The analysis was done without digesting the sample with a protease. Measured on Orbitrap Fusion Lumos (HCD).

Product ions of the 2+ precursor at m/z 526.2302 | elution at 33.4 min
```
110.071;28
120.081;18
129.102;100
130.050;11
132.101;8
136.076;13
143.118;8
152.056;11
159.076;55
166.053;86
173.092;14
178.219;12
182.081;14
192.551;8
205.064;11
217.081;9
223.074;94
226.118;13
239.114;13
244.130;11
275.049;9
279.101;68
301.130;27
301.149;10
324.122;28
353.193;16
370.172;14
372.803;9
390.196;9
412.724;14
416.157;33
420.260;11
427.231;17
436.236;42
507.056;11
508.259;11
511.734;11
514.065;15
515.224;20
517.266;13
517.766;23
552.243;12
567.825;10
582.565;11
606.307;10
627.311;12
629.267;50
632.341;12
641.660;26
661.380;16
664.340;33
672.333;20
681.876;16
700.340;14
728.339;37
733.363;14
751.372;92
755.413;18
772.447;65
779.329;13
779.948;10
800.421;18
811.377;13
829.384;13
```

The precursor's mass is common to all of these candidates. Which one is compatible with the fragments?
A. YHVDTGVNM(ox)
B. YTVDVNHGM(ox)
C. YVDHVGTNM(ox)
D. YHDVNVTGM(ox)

D, i.e. YHDVNVTGM(ox).

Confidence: 99%
Interpreted peaks:
110.071: immonium H
136.076: immonium Y
159.076: y2-CH4SO+
166.053: y1+
205.064: y2-H2O+
223.074: y2+
301.130: b2+
324.122: y3+
416.157: b3+
515.224: b4+
629.267: b5+
700.340: a6+
728.339: b6+
811.377: b7-H2O+
829.384: b7+